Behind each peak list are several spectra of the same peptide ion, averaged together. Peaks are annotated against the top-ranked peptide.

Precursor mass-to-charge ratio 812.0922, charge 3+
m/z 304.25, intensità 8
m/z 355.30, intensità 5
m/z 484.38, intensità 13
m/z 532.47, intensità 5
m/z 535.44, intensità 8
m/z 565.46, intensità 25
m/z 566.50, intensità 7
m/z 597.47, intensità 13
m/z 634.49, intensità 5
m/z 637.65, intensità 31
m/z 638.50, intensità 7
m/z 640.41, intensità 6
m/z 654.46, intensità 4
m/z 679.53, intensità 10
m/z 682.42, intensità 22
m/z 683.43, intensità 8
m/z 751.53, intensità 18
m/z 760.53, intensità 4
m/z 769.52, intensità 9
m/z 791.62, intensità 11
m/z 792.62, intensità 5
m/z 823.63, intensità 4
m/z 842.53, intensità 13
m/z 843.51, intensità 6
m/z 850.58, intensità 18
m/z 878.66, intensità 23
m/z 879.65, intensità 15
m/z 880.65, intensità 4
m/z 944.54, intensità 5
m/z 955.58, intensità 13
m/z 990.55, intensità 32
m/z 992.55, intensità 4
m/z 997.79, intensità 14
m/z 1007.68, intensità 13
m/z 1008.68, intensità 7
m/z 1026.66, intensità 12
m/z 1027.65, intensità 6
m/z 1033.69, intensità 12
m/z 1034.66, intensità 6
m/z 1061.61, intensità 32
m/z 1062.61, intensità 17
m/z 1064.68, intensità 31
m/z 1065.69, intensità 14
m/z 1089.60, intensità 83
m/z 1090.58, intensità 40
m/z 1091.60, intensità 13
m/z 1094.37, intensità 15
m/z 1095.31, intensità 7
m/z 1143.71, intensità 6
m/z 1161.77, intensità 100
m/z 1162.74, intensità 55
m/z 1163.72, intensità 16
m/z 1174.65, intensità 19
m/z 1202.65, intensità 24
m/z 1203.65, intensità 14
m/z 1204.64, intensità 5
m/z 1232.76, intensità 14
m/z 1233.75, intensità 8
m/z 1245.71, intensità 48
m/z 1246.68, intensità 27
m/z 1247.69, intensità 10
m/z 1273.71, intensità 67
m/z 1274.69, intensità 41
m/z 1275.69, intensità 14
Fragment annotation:
| m/z | ion |
|---|---|
| 565.46 | y5 |
| 791.62 | y7 |
| 878.66 | y8 |
| 1007.68 | y9 |
| 1064.68 | y10 |
| 1161.77 | y11 |
| 1232.76 | y12 |
| 751.53 | y15^2 |
| 1094.37 | y21^2 |
| 682.42 | b5 |
| 990.55 | b9 |
| 1089.60 | b10 |
| 1202.65 | b11 |
| 1273.71 | b12 |
| 637.65 | b12^2 |
| 1143.71 | y11-18 |
| 654.46 | a5 |
| 1061.61 | a10 |
| 566.50 | y5 13C |
| 683.43 | b5 13C |
| 792.62 | y7 13C |
| 879.65 | y8 13C |
| 1008.68 | y9 13C |
| 1065.69 | y10 13C |
| 1090.58 | b10 13C |
| 1162.74 | y11 13C |
| 1203.65 | b11 13C |
| 1233.75 | y12 13C |
| 1274.69 | b12 13C |
Leading candidate: SC(+57.02)FMRPPGGVLAPGESIIATVFK
Confidence: 99%
Close rivals: none close
Chemical formula: C110H176N28O30S2 | Matched intensity: 66% | Order taken from the database: S1-C2, F3-R5, P6-G8, A19-K23

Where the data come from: Organism(s): Zea mays. Tandem mass spectra were obtained by HCD. Fragment m/z values are accurate only to about 0.5.